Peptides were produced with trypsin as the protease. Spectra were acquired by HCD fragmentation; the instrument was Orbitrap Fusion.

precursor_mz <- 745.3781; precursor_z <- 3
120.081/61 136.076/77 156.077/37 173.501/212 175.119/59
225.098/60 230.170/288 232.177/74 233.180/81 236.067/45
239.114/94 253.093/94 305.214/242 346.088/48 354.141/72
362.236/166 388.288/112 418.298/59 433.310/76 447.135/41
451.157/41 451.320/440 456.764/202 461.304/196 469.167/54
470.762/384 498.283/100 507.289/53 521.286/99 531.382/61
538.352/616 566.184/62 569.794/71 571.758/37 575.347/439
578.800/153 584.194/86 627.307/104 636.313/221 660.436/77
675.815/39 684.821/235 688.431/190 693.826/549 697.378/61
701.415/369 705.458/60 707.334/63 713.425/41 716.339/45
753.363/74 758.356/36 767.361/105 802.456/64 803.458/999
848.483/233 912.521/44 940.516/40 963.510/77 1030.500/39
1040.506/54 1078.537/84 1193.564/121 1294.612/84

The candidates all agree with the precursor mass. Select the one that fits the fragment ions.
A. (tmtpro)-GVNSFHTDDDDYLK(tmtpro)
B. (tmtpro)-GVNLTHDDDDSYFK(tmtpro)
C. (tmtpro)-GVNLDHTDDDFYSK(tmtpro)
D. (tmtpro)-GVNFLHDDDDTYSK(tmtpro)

The answer is (tmtpro)-GVNLDHTDDDFYSK(tmtpro), option C. The b and y ion matches total 4 for A, 13 for B, 21 for C and 8 for D.

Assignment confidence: 0.99
Peak identities: y1+ +K(tmtpro) (451.320), y2+ +S (538.352), y3+ +Y (701.415), y4+ +F (848.483), y5+ +D (963.510), y6+ +D (1078.537), y7+ +D (1193.564), y8+ +T (1294.612), y9++ +H (716.339), b1+ +(tmtpro)-G (362.236), b2+ +V (461.304), b3+ +N (575.347), b4+ +L (688.431), b5+ +D (803.458), b6+ +H (940.516), b6++ (470.762), b7++ +T (521.286), b8++ +D (578.800), b9++ +D (636.313), b10++ +D (693.826), b11++ +F (767.361), y9-H2O++ (707.334), b8-H2O++ (569.794), b9-H2O++ (627.307), b10-H2O++ (684.821), b11-H2O++ (758.356), a2+ (433.310), a4+ (660.436), a6+ (912.521), DH-CO internal (225.098), HT internal (239.114), DH internal (253.093), DDD internal (346.088), DHT internal (354.141), TDDD internal (447.135), DHTD internal (469.167), imm. F (120.081), imm. Y (136.076), tag ion (305.214)